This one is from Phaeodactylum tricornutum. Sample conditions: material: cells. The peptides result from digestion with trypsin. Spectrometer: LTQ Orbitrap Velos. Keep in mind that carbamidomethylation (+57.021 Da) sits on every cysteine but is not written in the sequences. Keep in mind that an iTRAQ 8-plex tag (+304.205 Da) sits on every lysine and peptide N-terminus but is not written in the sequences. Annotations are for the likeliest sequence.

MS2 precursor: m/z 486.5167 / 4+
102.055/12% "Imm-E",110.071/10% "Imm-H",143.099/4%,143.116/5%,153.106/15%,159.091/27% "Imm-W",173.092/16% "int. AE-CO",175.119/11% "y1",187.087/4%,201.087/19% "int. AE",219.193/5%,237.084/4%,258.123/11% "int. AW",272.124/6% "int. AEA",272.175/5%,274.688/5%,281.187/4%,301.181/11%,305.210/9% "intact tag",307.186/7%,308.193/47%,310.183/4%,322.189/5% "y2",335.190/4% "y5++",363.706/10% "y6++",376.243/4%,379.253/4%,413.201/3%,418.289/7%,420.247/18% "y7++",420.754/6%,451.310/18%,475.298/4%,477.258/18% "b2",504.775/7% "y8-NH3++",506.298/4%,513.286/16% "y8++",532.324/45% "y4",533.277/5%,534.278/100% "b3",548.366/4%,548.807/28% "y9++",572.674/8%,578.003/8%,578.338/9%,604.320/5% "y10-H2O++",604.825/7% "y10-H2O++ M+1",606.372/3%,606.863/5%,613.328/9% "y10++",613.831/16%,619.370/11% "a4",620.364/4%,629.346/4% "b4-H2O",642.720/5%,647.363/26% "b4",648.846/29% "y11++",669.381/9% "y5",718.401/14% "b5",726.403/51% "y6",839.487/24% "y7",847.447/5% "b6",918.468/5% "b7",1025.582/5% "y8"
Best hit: GDGIAEAWLGHPIFR
Conf.: 99%
Other contenders: none
Modified residues: only the fixed ones
Matched intensity: 71%
From protein: Photosystem II CP47 reaction center protein (psbB, A0A6B9XNA4)
Position in protein: 333-347